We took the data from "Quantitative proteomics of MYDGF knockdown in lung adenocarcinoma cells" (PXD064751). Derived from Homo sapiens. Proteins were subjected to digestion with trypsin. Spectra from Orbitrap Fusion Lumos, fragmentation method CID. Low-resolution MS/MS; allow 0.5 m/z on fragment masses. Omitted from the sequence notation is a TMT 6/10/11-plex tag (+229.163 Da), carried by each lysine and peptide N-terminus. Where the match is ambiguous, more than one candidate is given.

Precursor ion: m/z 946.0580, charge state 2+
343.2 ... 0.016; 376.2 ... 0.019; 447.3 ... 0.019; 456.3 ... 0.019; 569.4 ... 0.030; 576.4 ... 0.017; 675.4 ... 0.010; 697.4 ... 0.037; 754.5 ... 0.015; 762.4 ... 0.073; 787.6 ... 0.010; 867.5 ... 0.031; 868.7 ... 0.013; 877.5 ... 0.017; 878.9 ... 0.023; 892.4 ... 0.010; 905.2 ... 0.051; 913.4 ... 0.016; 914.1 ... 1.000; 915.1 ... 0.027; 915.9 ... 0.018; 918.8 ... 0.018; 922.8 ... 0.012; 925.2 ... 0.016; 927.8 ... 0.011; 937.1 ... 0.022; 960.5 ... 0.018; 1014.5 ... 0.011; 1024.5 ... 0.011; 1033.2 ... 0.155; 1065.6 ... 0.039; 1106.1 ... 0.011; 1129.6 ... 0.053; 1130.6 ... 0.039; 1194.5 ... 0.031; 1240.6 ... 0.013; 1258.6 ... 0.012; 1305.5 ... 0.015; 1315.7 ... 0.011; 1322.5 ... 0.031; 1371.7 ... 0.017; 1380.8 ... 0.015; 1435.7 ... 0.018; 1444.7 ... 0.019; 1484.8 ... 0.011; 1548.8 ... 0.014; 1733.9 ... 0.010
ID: LLLQGLM(+15.99)DSVEAK 99%
Calculated monoisotopic mass: 1890.0902 Da
Error: +6.0 ppm
Intensity explained: 20%
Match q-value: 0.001
Observed mass: 1890.101 Da
Ion assignments: 376.2 -> y1; 447.3 -> y2; 675.4 -> y4; 762.4 -> y5; 1194.5 -> y9; 1322.5 -> y10; 569.4 -> b3; 697.4 -> b4; 867.5 -> b6; 1129.6 -> b8; 1315.7 -> b10; 1444.7 -> b11; 937.1 -> precursor-H2O 2+; 1130.6 -> b8 13C